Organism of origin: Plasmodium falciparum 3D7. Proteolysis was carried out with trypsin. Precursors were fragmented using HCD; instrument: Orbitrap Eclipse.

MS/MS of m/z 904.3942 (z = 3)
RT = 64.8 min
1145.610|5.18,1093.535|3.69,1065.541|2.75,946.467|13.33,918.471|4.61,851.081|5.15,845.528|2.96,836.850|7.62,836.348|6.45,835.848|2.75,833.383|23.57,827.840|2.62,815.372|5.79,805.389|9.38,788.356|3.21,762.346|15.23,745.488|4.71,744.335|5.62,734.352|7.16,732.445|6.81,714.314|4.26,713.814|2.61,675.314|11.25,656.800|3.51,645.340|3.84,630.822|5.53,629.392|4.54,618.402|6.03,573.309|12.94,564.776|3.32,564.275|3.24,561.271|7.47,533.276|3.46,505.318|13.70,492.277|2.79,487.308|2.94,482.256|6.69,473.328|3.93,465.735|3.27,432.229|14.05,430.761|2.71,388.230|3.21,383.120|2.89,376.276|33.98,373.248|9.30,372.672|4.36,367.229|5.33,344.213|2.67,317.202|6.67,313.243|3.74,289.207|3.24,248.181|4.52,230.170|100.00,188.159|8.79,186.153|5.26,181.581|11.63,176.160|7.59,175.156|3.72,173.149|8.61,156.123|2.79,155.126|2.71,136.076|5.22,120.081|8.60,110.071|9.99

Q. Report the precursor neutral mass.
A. M = (m/z − 1.00728) × 3 = 2710.161 Da.

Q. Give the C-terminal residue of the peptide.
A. Residue: lysine (K).

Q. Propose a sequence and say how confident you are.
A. [+229.1629]-HDRYENT[+79.9663]S[+79.9663]DDEDINIEK[+229.1629] (95%)

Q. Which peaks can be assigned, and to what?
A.
ion	m/z
immonium H	110.071
immonium Y	136.076
tag ion	230.170
b1	367.229
y1	376.276
b5++	465.735
b2	482.256
y2-H2O	487.308
y2	505.318
b7-H3PO4++	564.275
b7-H3PO4++ iso1	564.776
y3	618.402
y4	732.445
y5	845.528

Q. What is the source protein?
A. Uncharacterized protein (PF3D7_1336200, Q8IDW9), residues 245 to 261.

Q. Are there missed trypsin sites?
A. 1 missed, following R3.

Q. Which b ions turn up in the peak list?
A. b1, b2 and b5.

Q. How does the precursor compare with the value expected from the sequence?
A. From the calculated m/z, 904.3928, an error of +1.5 ppm follows.